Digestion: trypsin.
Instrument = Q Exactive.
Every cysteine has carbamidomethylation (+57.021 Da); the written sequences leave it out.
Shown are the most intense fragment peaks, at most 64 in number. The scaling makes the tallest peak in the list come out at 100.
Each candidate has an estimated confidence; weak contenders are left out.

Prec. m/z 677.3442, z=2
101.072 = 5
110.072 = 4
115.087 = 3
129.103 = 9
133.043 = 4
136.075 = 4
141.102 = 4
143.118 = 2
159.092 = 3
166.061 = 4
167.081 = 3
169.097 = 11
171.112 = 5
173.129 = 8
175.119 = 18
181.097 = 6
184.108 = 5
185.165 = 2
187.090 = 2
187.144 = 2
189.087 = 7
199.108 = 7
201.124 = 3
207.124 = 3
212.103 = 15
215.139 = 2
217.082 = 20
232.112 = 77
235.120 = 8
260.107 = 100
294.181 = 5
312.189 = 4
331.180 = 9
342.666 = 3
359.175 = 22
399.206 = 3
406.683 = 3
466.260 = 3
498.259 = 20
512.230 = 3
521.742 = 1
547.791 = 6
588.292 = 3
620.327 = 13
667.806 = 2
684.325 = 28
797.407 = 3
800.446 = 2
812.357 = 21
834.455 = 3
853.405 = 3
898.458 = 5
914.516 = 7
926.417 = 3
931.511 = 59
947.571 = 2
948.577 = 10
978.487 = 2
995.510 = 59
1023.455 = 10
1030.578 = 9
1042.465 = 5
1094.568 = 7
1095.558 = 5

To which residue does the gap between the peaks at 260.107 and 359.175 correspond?
With a residue mass of 99.068, valine (V) matches the gap of 99.068.

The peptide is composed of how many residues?
Residue count: 12.

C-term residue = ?
Arginine, i.e. R.

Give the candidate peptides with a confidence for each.
CVVPTLPM[+15.9949]GAHR
Assignment confidence: secure, 99%

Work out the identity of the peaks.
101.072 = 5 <unknown>
110.072 = 4 <H immonium>
115.087 = 3 <unknown>
129.103 = 9 <unknown>
133.043 = 4 <a1>
136.075 = 4 <unknown>
141.102 = 4 <unknown>
143.118 = 2 <unknown>
159.092 = 3 <unknown>
166.061 = 4 <unknown>
167.081 = 3 <unknown>
169.097 = 11 <unknown>
171.112 = 5 <internal PT-28>
173.129 = 8 <unknown>
175.119 = 18 <y1>
181.097 = 6 <internal PT-18>
184.108 = 5 <unknown>
185.165 = 2 <unknown>
187.090 = 2 <unknown>
187.144 = 2 <internal TL-28>
189.087 = 7 <unknown>
199.108 = 7 <internal PT>
201.124 = 3 <unknown>
207.124 = 3 <unknown>
212.103 = 15 <unknown>
215.139 = 2 <internal TL>
217.082 = 20 <unknown>
232.112 = 77 <a2>
235.120 = 8 <unknown>
260.107 = 100 <b2>
294.181 = 5 <unknown>
312.189 = 4 <unknown>
331.180 = 9 <a3>
342.666 = 3 <y6^2>
359.175 = 22 <b3>
399.206 = 3 <y7^2>
406.683 = 3 <unknown>
466.260 = 3 <y9-64^2>
498.259 = 20 <y9^2>
512.230 = 3 <unknown>
521.742 = 1 <unknown>
547.791 = 6 <y10^2>
588.292 = 3 <unknown>
620.327 = 13 <y6-64>
667.806 = 2 <unknown>
684.325 = 28 <y6>
797.407 = 3 <y7>
800.446 = 2 <unknown>
812.357 = 21 <unknown>
834.455 = 3 <y8-64>
853.405 = 3 <unknown>
898.458 = 5 <y8>
914.516 = 7 <unknown>
926.417 = 3 <unknown>
931.511 = 59 <y9-64>
947.571 = 2 <unknown>
948.577 = 10 <unknown>
978.487 = 2 <y9-17>
995.510 = 59 <y9>
1023.455 = 10 <unknown>
1030.578 = 9 <y10-64>
1042.465 = 5 <unknown>
1094.568 = 7 <y10>
1095.558 = 5 <unknown>

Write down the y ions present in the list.
y1, y6, y7, y8, y9 and y10.

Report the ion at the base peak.
Peak m/z 260.107 -> b2: the first 2 residues (CV), charge 1+.